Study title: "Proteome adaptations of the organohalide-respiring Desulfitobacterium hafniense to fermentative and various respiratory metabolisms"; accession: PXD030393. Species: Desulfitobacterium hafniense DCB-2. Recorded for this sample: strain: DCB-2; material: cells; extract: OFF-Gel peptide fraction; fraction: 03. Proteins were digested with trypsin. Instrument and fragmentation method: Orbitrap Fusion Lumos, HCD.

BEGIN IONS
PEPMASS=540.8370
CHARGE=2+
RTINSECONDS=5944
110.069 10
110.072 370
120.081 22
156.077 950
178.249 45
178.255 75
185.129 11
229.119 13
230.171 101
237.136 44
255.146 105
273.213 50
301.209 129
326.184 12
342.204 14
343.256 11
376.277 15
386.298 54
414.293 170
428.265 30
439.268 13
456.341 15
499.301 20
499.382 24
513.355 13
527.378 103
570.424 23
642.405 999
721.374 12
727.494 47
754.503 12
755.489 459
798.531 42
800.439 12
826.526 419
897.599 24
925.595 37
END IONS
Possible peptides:
1. (tmt)-ALLDLAVH	99%
Monoisotopic mass: 1079.6542 Da; Matched intensity: 93%; Taxon: Desulfitobacterium hafniense; Precursor neutral mass: 1079.659 Da; Cleavage: one end was not made by the enzyme; Order not shown by the fragments: none
Annotated peaks: imm. H 110.07 | y1 156.08 | int. LA 185.13 | int. LD 229.12 | cleaved tag 230.17 | y2-H2O 237.14 | y2 255.15 | a1 273.21 | b1 301.21 | y3 326.18 | int. LLD 342.20 | a2 386.30 | b2 414.29 | y4 439.27 | a3 499.38 | b3 527.38 | b4 642.41 | a5 727.49 | b5 755.49 | a6 798.53 | b6 826.53 | a7 897.60 | b7 925.60